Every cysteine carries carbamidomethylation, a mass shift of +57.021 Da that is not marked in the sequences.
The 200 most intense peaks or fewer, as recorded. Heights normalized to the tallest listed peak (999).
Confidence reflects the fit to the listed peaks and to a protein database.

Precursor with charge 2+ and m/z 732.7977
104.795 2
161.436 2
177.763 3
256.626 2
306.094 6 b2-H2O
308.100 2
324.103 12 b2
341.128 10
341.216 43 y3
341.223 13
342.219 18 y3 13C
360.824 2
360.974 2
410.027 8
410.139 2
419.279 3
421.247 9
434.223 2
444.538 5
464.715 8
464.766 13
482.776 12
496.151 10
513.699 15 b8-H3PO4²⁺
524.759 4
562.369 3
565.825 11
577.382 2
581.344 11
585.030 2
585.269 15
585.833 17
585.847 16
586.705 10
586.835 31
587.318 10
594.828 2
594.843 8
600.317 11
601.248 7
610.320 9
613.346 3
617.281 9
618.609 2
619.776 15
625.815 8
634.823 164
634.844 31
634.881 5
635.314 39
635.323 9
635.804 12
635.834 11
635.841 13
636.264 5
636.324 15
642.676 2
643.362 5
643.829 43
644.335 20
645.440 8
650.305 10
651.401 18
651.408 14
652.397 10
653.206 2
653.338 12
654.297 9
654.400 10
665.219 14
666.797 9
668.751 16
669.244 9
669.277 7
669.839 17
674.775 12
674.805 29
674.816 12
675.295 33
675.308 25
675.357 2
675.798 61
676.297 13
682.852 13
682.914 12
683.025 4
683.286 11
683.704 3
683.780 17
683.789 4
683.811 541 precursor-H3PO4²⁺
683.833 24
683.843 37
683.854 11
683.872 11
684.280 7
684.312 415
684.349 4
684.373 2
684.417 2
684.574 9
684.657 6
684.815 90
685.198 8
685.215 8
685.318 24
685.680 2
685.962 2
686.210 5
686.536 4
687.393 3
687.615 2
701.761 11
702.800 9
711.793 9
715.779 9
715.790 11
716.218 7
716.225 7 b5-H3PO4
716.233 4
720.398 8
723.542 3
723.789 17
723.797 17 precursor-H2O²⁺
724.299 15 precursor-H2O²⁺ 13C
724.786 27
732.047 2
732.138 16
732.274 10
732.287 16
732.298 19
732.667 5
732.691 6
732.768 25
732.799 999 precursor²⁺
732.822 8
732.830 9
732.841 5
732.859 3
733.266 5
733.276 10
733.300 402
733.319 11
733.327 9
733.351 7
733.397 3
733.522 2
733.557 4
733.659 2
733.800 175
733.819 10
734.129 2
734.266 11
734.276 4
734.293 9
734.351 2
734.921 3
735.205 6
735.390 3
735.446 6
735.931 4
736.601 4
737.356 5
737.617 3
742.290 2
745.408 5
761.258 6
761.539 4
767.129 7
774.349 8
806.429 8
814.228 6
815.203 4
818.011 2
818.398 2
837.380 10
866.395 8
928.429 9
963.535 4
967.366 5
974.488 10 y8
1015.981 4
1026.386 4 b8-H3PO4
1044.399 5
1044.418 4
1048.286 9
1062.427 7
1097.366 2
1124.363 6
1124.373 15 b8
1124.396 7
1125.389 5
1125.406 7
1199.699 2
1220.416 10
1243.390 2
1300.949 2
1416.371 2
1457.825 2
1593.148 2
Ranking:
#1 S(+79.97)RS(+79.97)RS(+79.97)PGRPPK: 50%
Precursor neutral mass: 1463.581 Da

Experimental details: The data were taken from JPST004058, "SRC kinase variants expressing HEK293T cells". Derived from Homo sapiens. Sample conditions: strain: HEK293T; material: cell lysate; extract: TiO2 phosphopeptide enrichment. Digestion: trypsin.